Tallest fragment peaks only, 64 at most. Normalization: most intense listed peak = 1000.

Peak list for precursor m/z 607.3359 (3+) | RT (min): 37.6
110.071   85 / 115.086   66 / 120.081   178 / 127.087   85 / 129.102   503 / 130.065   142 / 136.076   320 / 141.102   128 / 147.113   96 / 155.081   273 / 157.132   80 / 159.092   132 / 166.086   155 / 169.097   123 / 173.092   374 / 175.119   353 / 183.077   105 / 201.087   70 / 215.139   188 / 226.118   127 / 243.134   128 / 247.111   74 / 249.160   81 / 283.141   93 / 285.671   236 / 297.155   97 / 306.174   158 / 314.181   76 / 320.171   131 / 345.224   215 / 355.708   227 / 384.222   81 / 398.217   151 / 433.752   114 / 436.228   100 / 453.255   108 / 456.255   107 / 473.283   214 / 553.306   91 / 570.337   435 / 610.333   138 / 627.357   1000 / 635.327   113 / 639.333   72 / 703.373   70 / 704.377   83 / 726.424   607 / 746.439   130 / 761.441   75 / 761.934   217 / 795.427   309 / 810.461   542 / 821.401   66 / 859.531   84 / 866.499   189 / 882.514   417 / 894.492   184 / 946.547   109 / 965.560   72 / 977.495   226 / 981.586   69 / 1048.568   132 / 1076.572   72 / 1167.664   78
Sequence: EAPAQRWVGVVGPQGLR, probability 99%
Mods: none; Chemical formula: C81H130N26O22; Bond coverage: 11 of 16
Explained peaks:
m/z 627.357: y6
m/z 726.424: y7
m/z 810.461: y15^2
m/z 570.337: y5
m/z 882.514: y9
m/z 173.092: a2
m/z 175.119: y1
m/z 155.081: int GP
m/z 285.671: y5^2
m/z 977.495: b9-H2O
m/z 761.934: y14^2
m/z 345.224: y3
m/z 473.283: y4
m/z 610.333: y6-NH3
m/z 159.092: imm. W
m/z 141.102: int AP-CO
m/z 226.118: int PQ
m/z 169.097: int AP
m/z 635.327: b6-H2O
m/z 453.255: int PAQR
m/z 456.255: y4-NH3
m/z 183.077: b2-H2O
m/z 297.155: int PAQ
m/z 283.141: int GPQ
m/z 553.306: y5-NH3
m/z 127.087: int GP-CO
m/z 1167.664: y11
m/z 314.181: y6^2
m/z 1076.572: b10-H2O
m/z 639.333: int PAQRW
m/z 201.087: b2
m/z 981.586: y10
m/z 821.401: b7-H2O

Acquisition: Experimental condition: run type: standard. The data were collected using HCD fragmentation. These are synthetic peptides, not a digest.